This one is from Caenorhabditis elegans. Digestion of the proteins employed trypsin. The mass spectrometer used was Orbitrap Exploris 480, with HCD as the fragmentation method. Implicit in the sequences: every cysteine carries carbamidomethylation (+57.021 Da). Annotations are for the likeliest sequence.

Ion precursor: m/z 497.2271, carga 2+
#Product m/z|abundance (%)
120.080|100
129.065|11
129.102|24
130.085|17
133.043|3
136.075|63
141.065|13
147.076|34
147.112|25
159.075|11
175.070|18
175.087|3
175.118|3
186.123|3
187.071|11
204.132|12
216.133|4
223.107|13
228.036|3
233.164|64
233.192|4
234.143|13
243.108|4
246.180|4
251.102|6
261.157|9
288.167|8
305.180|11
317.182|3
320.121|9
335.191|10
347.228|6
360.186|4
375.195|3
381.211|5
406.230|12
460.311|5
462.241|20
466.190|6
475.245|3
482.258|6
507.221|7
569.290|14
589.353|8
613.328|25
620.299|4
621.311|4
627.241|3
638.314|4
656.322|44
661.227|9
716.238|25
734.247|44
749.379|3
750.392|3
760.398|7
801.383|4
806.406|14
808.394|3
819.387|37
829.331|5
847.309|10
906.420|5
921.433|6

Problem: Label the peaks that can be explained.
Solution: 147.112 y1, 234.143 y2, 335.191 y3, 482.258 y4, 569.290 y5, 656.322 y6, 819.387 y7, 906.420 y8, 175.070 b2, 129.102 y1-H2O, 130.085 y1-NH3, 216.133 y2-H2O, 317.182 y3-H2O, 638.314 y6-H2O, 320.121 b3-H2O, 829.331 b8-H2O, 147.076 a2, 223.107 int SY-CO, 251.102 int SY, 120.080 immonium F, 136.075 immonium Y

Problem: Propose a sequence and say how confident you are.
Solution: SSYSSFTSK
Confidence in the match: fairly confident
Also possible: none in contention

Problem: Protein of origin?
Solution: WW domain-containing protein (tcer-1, Q95PX7), residues 557 to 565.